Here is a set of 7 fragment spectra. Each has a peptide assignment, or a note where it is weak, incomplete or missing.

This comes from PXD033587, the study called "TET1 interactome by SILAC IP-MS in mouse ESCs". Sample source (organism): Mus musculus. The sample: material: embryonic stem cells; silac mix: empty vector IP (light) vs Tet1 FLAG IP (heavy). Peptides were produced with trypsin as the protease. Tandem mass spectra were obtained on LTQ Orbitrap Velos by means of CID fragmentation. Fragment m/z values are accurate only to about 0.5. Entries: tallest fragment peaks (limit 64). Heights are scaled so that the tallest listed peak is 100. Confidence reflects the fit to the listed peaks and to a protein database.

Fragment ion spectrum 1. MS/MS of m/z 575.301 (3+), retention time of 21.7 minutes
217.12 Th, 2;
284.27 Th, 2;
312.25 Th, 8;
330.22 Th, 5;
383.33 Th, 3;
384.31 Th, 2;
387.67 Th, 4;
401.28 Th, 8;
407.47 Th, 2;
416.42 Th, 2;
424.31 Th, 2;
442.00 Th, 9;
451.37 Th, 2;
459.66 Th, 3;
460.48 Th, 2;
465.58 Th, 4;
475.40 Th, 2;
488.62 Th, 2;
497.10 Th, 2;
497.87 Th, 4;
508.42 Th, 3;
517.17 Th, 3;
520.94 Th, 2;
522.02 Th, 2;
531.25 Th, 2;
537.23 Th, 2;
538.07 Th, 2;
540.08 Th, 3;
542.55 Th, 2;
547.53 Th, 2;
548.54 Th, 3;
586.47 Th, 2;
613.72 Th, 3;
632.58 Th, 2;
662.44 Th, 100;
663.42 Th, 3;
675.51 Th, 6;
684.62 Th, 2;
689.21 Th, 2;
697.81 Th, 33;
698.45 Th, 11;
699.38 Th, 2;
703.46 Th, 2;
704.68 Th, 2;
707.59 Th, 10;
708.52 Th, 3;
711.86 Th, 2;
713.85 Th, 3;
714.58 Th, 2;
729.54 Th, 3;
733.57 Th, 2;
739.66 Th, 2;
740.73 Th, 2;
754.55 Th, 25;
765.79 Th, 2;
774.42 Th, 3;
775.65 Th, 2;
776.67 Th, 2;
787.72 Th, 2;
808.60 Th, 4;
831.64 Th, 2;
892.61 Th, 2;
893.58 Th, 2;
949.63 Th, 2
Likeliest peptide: DTLAPGQER[Label:13C(6)15N(4)]PYSTIR[Label:13C(6)15N(4)], 99%
Monoisotopic mass: 1722.8804 Da
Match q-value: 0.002
From protein: Proline-, glutamic acid- and leucine-rich protein 1 (Pelp1, Q9DBD5)
Taxon: Mus musculus
Precursor neutral mass: 1722.881 Da
Peak assignments: y11++ at 662.44; y11+++ at 442.00; y12++ at 697.81; y13++ at 754.55; b3 at 330.22; b4 at 401.28; b13++ at 713.85; b3-H2O at 312.25; b4-H2O at 383.33

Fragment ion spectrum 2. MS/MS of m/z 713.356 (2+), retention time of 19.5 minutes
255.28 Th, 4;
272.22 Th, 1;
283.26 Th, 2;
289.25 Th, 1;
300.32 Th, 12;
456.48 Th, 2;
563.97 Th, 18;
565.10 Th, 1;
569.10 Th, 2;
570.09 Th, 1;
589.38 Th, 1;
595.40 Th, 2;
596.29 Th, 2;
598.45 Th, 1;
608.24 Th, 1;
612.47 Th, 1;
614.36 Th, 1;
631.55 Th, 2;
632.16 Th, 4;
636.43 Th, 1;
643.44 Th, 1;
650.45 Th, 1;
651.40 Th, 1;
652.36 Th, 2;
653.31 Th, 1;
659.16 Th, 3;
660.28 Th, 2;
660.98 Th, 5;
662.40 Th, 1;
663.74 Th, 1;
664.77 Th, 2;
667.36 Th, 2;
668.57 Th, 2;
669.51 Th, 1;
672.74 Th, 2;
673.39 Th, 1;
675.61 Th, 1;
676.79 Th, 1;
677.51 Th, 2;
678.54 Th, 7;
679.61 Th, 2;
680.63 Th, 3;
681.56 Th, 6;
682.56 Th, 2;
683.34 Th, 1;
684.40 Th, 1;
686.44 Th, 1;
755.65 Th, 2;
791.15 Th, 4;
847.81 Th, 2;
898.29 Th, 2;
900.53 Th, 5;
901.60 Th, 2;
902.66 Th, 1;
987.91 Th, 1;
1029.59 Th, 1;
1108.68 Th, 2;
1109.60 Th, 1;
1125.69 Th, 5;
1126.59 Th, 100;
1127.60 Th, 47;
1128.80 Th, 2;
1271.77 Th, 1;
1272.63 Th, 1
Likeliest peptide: YK[Label:13C(6)15N(2)]PESDELTAEK[Label:13C(6)15N(2)], 99%
Monoisotopic mass: 1424.7006 Da
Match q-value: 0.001
From protein: Protein disulfide-isomerase (P4hb, P09103)
Taxon: Mus musculus
Precursor neutral mass: 1424.697 Da
Peak assignments: y8 at 900.53; y10 at 1126.59; y10++ at 563.97; y11++ at 632.16; b2 at 300.32; y6-H2O at 680.63; y6-NH3 at 681.56; y10-H2O at 1108.68; b2-NH3 at 283.26; b10-NH3 at 1125.69; y6-NH3 M+1 at 682.56; y8 M+1 at 901.60; y10 M+1 at 1127.60

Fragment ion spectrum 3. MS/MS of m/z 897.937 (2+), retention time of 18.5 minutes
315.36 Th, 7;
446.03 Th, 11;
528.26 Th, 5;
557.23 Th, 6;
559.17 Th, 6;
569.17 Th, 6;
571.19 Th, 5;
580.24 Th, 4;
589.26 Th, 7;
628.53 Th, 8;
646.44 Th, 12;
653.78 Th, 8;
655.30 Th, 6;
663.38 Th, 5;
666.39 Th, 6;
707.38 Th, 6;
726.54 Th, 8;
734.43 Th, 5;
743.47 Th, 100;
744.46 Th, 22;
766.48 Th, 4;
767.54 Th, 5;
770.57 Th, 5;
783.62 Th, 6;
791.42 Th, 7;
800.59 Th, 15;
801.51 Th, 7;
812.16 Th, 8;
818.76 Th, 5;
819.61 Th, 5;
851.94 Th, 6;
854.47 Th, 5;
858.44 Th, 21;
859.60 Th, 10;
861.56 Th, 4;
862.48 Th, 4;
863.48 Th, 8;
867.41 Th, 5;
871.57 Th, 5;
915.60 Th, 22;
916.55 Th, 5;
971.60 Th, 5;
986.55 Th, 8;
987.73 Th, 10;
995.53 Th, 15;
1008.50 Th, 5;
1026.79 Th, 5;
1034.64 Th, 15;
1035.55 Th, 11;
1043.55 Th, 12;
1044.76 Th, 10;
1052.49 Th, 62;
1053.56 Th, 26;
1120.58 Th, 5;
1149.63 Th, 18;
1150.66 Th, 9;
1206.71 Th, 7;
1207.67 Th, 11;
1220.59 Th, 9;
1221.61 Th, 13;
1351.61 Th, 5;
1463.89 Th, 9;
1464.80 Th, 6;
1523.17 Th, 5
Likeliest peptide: [Carbamidomethyl]-TATDEAYKDPSNLQGK, 70%
Precursor neutral mass: 1793.859 Da
Peak assignments: y6 at 646.44; y7 at 743.47; y8 at 858.44; y9 at 986.55; y10 at 1149.63; y11 at 1220.59; y14++ at 783.62; b4 at 446.03; b9 at 1052.49; b13 at 1463.89; b5-H2O at 557.23; b7-H2O at 791.42; y7 M+1 at 744.46; y8 M+1 at 859.60; b9 M+1 at 1053.56; y10 M+1 at 1150.66

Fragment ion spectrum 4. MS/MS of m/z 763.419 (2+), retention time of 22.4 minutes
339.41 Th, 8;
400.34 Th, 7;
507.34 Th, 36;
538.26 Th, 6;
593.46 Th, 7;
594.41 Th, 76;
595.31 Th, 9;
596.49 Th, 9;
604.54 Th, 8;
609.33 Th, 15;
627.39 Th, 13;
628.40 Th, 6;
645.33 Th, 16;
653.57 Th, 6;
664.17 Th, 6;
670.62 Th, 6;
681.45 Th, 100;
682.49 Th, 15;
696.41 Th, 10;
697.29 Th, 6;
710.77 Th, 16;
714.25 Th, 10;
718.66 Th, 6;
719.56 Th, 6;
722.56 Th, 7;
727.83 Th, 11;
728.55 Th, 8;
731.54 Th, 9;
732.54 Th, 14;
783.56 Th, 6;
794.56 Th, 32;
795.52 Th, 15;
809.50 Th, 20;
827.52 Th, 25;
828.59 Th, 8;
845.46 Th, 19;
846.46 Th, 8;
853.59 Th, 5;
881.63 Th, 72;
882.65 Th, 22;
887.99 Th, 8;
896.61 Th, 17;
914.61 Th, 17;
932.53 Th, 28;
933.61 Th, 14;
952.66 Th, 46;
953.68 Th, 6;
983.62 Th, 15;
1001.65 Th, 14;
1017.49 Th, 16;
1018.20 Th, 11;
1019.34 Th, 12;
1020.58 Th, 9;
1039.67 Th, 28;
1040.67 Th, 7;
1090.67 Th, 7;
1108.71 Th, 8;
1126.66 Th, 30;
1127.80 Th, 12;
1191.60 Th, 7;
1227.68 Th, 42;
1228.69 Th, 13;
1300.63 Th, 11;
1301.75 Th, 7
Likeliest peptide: AGAVTSSASLSSPALAK[Label:13C(6)15N(2)], 99%
Monoisotopic mass: 1524.8239 Da
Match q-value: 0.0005
From protein: Treacle protein (Tcof1, O08784)
Taxon: Mus musculus
Precursor neutral mass: 1524.823 Da
Peak assignments: y3 at 339.41; y5 at 507.34; y6 at 594.41; y7 at 681.45; y8 at 794.56; y9 at 881.63; y10 at 952.66; y11 at 1039.67; y12 at 1126.66; y13 at 1227.68; y14++ at 664.17; b5 at 400.34; b8 at 645.33; b9 at 732.54; b10 at 845.46; b11 at 932.53; b15 at 1300.63; b8-H2O at 627.39; b10-H2O at 827.52; y6 M+1 at 595.31; b8-H2O M+1 at 628.40; y7 M+1 at 682.49; y8 M+1 at 795.52; b10-H2O M+1 at 828.59; b10 M+1 at 846.46; y9 M+1 at 882.65; b11 M+1 at 933.61; y10 M+1 at 953.68; y11 M+1 at 1040.67; y12 M+1 at 1127.80; y13 M+1 at 1228.69; b15 M+1 at 1301.75

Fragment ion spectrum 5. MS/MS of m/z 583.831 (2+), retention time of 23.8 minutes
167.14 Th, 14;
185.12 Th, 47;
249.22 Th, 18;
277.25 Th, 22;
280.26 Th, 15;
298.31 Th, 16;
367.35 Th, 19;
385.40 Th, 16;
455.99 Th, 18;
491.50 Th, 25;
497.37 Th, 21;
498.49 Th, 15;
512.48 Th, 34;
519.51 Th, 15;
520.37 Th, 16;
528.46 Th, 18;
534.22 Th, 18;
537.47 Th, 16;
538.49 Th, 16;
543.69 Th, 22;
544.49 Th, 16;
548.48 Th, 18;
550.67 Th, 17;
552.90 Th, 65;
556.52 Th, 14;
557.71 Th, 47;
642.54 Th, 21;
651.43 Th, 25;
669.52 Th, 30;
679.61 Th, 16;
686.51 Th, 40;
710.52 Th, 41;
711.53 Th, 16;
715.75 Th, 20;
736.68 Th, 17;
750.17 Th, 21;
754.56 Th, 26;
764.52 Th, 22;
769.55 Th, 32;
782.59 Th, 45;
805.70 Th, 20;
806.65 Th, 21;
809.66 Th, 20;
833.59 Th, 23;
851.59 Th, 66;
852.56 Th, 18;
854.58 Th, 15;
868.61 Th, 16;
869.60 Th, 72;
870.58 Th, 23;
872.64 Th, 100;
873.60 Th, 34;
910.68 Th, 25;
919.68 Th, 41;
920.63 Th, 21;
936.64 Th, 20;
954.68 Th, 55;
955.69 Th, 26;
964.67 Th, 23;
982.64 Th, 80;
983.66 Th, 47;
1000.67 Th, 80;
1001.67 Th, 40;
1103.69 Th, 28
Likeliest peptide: R[Label:13C(6)15N(4)]QWTSLSLR[Label:13C(6)15N(4)], 99%
Monoisotopic mass: 1165.6471 Da
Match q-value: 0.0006
From protein: LIM domain and actin-binding protein 1 (Lima1, Q9ERG0)
Taxon: Mus musculus
Precursor neutral mass: 1165.647 Da
Peak assignments: y1 at 185.12; y2 at 298.31; y3 at 385.40; y4 at 498.49; y6 at 686.51; y7 at 872.64; y8 at 1000.67; b5 at 669.52; b6 at 782.59; b7 at 869.60; b8 at 982.64; y1-H2O at 167.14; y2-H2O at 280.26; y3-H2O at 367.35; y7-H2O at 854.58; b2-H2O at 277.25; b5-H2O at 651.43; b6-H2O at 764.52; b7-H2O at 851.59; b8-H2O at 964.67; a6 at 754.56; b7 M+1 at 870.58; y7 M+1 at 873.60; b8 M+1 at 983.66; y8 M+1 at 1001.67

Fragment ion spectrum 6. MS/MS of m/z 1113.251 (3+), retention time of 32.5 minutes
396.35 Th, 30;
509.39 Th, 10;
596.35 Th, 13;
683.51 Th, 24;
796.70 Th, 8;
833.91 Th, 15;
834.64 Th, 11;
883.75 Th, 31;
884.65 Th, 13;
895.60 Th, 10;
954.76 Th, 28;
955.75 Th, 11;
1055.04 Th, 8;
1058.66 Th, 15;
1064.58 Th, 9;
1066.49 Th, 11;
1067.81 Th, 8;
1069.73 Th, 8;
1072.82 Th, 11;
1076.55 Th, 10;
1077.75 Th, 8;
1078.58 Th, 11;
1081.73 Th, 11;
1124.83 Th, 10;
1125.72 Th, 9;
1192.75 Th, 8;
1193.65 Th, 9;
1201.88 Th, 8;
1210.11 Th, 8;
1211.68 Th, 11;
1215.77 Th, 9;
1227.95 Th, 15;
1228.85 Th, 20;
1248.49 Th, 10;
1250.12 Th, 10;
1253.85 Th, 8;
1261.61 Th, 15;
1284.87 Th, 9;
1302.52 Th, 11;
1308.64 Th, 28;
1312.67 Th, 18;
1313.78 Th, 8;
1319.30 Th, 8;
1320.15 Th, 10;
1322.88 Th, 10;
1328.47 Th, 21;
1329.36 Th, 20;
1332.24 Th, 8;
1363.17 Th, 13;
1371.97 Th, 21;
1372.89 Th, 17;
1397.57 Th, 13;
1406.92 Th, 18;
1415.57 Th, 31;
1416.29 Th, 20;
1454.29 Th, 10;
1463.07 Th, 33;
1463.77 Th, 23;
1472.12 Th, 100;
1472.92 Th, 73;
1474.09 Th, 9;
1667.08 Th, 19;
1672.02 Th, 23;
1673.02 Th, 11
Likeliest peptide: GFLTSNDTHLINSSALPSAVTSGLASLSSLPNR[Label:13C(6)15N(4)], 99%
Monoisotopic mass: 3336.7189 Da
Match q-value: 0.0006
From protein: Proline and serine-rich protein 1 (Proser1, Q5PRE5)
Taxon: Mus musculus
Precursor neutral mass: 3336.731 Da
Peak assignments: y3 at 396.35; y4 at 509.39; y6 at 683.51; y7 at 796.70; y8 at 883.75; y9 at 954.76; y10 at 1067.81; y11 at 1124.83; y12 at 1211.68; y17 at 1667.08; y26++ at 1302.52; b16 at 1672.02; b24++ at 1192.75; b27++ at 1328.47; b28++ at 1371.97; b29++ at 1415.57; b30++ at 1472.12; b27-H2O++ at 1319.30; b30-H2O++ at 1463.07; a10 at 1058.66; y8 M+1 at 884.65; y9 M+1 at 955.75; y11 M+1 at 1125.72; b16 M+1 at 1673.02

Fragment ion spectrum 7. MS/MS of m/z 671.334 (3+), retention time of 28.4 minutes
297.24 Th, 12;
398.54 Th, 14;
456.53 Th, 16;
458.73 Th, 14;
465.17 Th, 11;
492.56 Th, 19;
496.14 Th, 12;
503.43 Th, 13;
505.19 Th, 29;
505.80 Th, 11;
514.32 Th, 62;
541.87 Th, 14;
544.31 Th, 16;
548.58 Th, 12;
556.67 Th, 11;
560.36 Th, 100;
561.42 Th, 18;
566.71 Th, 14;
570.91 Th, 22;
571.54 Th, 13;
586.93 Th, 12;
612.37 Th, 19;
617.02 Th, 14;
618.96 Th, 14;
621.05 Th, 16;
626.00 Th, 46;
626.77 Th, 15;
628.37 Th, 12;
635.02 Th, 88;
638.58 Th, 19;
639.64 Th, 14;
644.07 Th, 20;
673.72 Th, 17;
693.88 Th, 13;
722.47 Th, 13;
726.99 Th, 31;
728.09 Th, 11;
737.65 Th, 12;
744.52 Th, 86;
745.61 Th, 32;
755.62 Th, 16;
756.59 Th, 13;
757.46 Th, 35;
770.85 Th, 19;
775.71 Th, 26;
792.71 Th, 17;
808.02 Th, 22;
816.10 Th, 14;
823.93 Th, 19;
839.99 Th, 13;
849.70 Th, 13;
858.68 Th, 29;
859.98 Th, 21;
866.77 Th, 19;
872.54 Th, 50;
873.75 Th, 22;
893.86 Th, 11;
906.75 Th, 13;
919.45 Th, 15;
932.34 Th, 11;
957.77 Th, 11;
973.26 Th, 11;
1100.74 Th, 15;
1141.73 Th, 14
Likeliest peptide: [Formyl]-MHTTFEHDIQALGTQVR, 80%
Precursor neutral mass: 2010.980 Da
Peak assignments: y4 at 503.43; y5 at 560.36; y7 at 744.52; y8 at 872.54; y10 at 1100.74; y13++ at 757.46; y14++ at 808.02; y15++ at 858.68; b2 at 297.24; b8++ at 514.32; b9++ at 570.91; b10++ at 635.02; b12++ at 726.99; b13++ at 755.62; b16++ at 919.45; b5-H2O at 628.37; b10-H2O++ at 626.00; y5 M+1 at 561.42; y7 M+1 at 745.61